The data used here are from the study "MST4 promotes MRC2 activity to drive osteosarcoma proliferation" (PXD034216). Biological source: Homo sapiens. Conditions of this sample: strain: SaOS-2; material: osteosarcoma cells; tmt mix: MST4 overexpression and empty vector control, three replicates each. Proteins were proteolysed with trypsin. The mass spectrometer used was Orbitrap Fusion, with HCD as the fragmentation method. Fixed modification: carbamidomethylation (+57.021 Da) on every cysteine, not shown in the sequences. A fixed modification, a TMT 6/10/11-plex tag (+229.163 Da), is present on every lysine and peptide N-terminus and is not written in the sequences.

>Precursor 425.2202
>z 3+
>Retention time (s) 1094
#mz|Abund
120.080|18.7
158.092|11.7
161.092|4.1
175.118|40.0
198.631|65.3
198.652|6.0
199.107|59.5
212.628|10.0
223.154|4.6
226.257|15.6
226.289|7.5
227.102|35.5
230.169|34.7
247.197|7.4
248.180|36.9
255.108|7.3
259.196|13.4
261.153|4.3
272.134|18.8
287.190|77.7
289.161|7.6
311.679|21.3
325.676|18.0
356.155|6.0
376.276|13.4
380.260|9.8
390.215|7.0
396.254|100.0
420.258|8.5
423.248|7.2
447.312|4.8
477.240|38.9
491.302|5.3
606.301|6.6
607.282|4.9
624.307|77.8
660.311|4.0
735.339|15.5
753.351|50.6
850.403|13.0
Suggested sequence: GHPEFSTNR
Confidence in the match: very high
Mods: only the fixed ones
Chemical formula: C52[13C]4H85N16[15N]O17
Monoisotopic mass: 1272.6414 Da
Protein: Ubiquitin carboxyl-terminal hydrolase 5 (USP5, P45974)
Location: 424-432
Organism: Homo sapiens
Observed mass: 1272.639 Da
Residues whose order the peaks leave open: S6-T7
Fragment matches:
ion	m/z
Imm-F	120.080
y1-NH3	158.092
y1	175.118
int. PE-CO	199.107
b2^2	212.628
int. PE	227.102
cleaved tag	230.169
a1	259.196
b3^2	261.153
y2-NH3	272.134
b1	287.190
y2	289.161
b4^2	325.676
a2	396.254
y4	477.240
y5-H2O	606.301
y5-NH3	607.282
y5	624.307
y6-H2O	735.339
y6	753.351
y7	850.403